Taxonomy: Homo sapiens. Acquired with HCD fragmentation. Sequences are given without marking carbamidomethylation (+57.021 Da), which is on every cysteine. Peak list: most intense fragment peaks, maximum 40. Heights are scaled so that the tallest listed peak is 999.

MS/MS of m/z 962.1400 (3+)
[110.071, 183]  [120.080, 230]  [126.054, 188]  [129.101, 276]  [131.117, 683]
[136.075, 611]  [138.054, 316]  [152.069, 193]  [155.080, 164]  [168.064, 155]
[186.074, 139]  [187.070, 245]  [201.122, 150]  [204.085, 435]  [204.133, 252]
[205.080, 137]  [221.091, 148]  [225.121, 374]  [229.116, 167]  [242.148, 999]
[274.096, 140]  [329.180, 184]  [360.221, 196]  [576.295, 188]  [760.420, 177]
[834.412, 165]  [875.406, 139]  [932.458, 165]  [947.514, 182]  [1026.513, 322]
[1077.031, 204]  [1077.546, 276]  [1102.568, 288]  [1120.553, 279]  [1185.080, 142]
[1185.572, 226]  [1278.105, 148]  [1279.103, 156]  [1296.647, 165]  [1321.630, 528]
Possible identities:
1. LQSGEESTGTNIGEALGHGLGDALSEGVGK at M+1 - fairly high, 90%
Modifications: none | Calculated mass: 2882.3894 Da | Share of listed intensity explained: 55% | Cleavages seen: 13 of 29 | From protein: Dermokine (DMKN, Q6E0U4) | Residues: 24-53 | Observed mass: 2883.398 Da (M+1 peak)
What each peak is:
y2: 204.133
y4: 360.221
y6: 576.295
y8: 760.420
y10: 932.458
y12: 1102.568
y14: 1296.647
y22²⁺: 1026.513
y23²⁺: 1077.031
y24²⁺: 1120.553
y25²⁺: 1185.080
y27²⁺: 1278.105
y28²⁺: 1321.630
b2: 242.148
b3: 329.180
y1-H2O: 129.101
b2-NH3: 225.121
int. GE: 187.070
int. LS: 201.122
Imm-H: 110.071
y25²⁺+i: 1185.572